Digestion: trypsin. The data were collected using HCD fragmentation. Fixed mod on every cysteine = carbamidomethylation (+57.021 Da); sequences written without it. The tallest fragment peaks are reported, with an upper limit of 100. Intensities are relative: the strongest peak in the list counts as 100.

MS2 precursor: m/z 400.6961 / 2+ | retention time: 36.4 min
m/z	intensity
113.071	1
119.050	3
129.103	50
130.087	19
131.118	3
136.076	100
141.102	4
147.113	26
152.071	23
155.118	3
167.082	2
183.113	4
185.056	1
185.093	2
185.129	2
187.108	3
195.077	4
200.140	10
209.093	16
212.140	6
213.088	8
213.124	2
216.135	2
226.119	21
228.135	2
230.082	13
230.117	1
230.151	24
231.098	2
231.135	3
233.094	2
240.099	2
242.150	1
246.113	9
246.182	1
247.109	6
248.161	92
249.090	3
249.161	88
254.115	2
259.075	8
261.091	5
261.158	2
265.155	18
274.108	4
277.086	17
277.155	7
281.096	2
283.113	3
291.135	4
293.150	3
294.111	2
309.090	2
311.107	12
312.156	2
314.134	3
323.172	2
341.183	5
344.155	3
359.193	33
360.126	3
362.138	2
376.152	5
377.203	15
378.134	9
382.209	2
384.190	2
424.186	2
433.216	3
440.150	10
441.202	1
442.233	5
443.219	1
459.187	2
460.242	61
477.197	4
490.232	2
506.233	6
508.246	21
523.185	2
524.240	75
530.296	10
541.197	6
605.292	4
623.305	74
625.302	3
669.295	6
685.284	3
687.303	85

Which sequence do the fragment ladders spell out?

The neutral mass is 799.378 Da for the 2+ precursor at m/z 400.6961.

The y-ion series, read from the C-terminus, with a start of 19.018 (water plus a proton):
y1 147.113: +128.095 = K
y2 248.161: +101.048 = T
y3 377.203: +129.042 = E
y4 524.240: +147.037 = M(+15.99)
y5 687.303: +163.063 = Y
From the final y ion to the whole peptide (MH+): 113.08 = L/I

The matched sequence, LYM(+15.99)ETK, has a theoretical mass of 799.379 Da. These steps cannot tell L from I.

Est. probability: 99%
Ion assignments:
129.103	y1-H2O
130.087	y1-NH3
136.076	Imm-Y
147.113	y1
213.088	ET-H2O internal
230.151	y2-H2O
231.098	ET internal
231.135	y2-NH3
248.161	y2
249.090	M(+15.99)E-CO internal
249.161	a2
259.075	M(+15.99)E-H2O internal
277.086	M(+15.99)E internal
277.155	b2
283.113	YM(+15.99)-CO internal
311.107	YM(+15.99) internal
312.156	y5-CH4SO²⁺
344.155	y5²⁺
359.193	y3-H2O
360.126	M(+15.99)ET-H2O internal
377.203	y3
378.134	M(+15.99)ET internal
440.150	YM(+15.99)E internal
460.242	y4-CH4SO
506.233	y4-H2O
524.240	y4
541.197	YM(+15.99)ET internal
623.305	y5-CH4SO
669.295	y5-H2O
687.303	y5